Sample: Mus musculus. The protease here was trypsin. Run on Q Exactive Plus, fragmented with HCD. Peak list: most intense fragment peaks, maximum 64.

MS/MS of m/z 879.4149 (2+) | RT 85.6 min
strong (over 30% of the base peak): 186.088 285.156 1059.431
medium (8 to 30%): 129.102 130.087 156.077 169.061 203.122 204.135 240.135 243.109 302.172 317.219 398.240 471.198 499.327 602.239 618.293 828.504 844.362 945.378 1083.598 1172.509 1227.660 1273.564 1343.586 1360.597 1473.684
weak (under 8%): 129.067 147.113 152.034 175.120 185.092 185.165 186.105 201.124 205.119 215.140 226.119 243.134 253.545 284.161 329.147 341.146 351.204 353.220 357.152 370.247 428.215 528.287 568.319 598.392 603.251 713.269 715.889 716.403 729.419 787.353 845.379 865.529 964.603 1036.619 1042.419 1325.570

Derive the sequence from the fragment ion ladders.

The neutral mass calculated from the precursor m/z 879.4149 and charge 2+ is 1756.815 Da.

y ladder as read from the C-terminus, with water plus a proton (19.018) as the base:
y1 156.077: +137.059 = H
y2 243.109: +87.032 = S
y3 357.152: +114.043 = N
y4 471.198: +114.046 = N
y5 602.239: +131.041 = M
y(n) 945.378: +343.139 = a stretch that the mass alone does not identify
y(n) 1059.431: +114.053 = N
y(n) 1172.509: +113.078 = L/I
y(n) 1273.564: +101.055 = T
y(n) 1360.597: +87.033 = S
y(n) 1473.684: +113.087 = L/I
Step from the last y ion to MH+: 284.14 = a gap that could be F + H

The b series is read from the N-terminus and starts from a proton (1.007):
b2 186.088: +185.081 = a gap that could be A + N, or G + Q
b3 285.156: +99.068 = V
b4 398.240: +113.084 = L/I

These singly charged ions give only part of the sequence: {185.081}VLSTLN{343.139}MNNSH. L stands for leucine or isoleucine, which have the same mass.

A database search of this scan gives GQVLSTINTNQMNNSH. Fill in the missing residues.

185.081 Da is GQ, whose residues add up to 185.080.
343.139 Da is TNQ, whose residues add up to 343.149.
Total: 1756.816 Da calculated, 1756.815 Da from the precursor.

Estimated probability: 99%
Peaks accounted for: 156.077 y1, 169.061 b2-NH3, 186.088 b2, 201.124 int. LS, 215.140 int. TI, 243.109 y2, 284.161 int. LST-H2O, 285.156 b3, 302.172 int. LST, 357.152 y3, 370.247 a4, 398.240 b4, 471.198 y4, 602.239 y5, 713.269 y6-NH3, 945.378 y8, 1059.431 y9, 1172.509 y10, 1273.564 y11, 1360.597 y12, 1473.684 y13